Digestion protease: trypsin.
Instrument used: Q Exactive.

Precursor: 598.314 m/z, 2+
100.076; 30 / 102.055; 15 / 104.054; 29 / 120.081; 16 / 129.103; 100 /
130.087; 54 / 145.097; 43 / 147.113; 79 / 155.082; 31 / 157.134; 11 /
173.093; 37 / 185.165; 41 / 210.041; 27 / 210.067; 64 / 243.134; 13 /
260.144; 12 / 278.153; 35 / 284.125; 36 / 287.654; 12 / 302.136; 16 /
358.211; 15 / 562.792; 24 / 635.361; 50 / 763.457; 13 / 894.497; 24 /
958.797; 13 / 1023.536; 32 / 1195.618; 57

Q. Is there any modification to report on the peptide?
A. Negative.

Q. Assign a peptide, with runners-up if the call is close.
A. ATEMKPFLMK
Confidence in the match: confident, 99%

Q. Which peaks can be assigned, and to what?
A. {"102.055": "imm. E", "104.054": "imm. M", "120.081": "imm. F", "129.103": "y1-H2O", "130.087": "y1-NH3", "145.097": "a2", "147.113": "y1", "155.082": "b2-H2O", "173.093": "b2", "260.144": "y2-H2O", "278.153": "y2", "284.125": "b3-H2O", "302.136": "b3", "635.361": "y5", "763.457": "y6", "894.497": "y7", "1023.536": "y8", "1195.618": "p"}

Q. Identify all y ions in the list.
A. y1, y2, y5, y6, y7 and y8.

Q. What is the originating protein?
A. 1-phosphofructokinase (fruK, O31714), residues 170 to 179.

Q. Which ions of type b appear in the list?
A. b2 and b3.

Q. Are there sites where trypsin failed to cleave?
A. Missed cleavages: none.